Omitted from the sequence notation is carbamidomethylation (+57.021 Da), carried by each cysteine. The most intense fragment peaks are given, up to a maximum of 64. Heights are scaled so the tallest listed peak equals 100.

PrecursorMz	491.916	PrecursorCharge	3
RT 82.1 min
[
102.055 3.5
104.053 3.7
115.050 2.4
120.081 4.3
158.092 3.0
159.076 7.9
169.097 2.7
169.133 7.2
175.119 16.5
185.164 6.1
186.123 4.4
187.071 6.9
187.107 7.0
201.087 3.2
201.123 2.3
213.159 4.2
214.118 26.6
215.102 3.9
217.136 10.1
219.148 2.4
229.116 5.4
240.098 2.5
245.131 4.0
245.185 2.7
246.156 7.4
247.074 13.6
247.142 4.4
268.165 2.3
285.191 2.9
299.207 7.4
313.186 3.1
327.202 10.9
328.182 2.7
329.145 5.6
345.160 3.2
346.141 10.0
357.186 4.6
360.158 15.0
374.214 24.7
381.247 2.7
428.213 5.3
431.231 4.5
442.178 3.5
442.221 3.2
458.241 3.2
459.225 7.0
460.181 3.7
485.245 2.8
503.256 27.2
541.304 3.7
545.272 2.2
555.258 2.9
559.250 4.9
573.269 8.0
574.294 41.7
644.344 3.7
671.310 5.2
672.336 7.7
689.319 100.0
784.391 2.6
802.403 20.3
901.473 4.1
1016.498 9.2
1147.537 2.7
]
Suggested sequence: GGVIMDVIDAEQAR
Reliability: 99%
Modifications: none; Elemental formula: C61H104N18O22S; Cleavages seen: 12 of 13; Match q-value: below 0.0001; Source protein: pyridoxal 5'-phosphate synthase (glutamine hydrolyzing) (AXG93_2590s1040, A0A176VQC0); Residues: 35-48; Protein's organism: Marchantia polymorpha; Neutral mass: 1472.726 Da; Order not fixed by the main ion series: none
Fragment annotation: 175.119 is y1+ | 246.156 is y2+ | 374.214 is y3+ | 503.256 is y4+ | 574.294 is y5+ | 689.319 is y6+ | 345.160 is y6++ | 802.403 is y7+ | 901.473 is y8+ | 1016.498 is y9+ | 1147.537 is y10+ | 115.050 is b2+ | 214.118 is b3+ | 327.202 is b4+ | 458.241 is b5+ | 573.269 is b6+ | 672.336 is b7+ | 158.092 is y1-NH3+ | 357.186 is y3-NH3+ | 485.245 is y4-H2O+ | 671.310 is y6-H2O+ | 784.391 is y7-H2O+ | 555.258 is b6-H2O+ | 186.123 is a3+ | 299.207 is a4+ | 545.272 is a6+ | 644.344 is a7+ | 159.076 is internal DA-CO | 185.164 is internal VI-CO | 187.071 is internal DA | 187.107 is internal DV-CO | 201.087 is internal AE | 201.123 is internal ID-CO | 213.159 is internal VI | 215.102 is internal DV | 217.136 is internal IM-CO | 229.116 is internal ID | 245.131 is internal IM | 247.074 is internal MD | 329.145 is internal AEQ | 346.141 is internal MDV | 360.158 is internal IMD | 459.225 is internal VIMD | 102.055 is imm. E | 104.053 is imm. M

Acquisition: The sample was obtained from Marchantia polymorpha. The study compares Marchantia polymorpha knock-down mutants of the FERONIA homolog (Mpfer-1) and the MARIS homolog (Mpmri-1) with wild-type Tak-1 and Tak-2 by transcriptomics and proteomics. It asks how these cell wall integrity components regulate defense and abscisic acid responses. Sample details: run type: fraction series; material: thallus with rhizoids; pooled conditions: Tak-1, Tak-2, Mpfer-1, Mpmri-1; extract: strong cation exchange fractionation; fraction: SCX fraction 8. Proteins were proteolysed with trypsin. The mass spectrometer used was Q Exactive Plus, with HCD as the fragmentation method.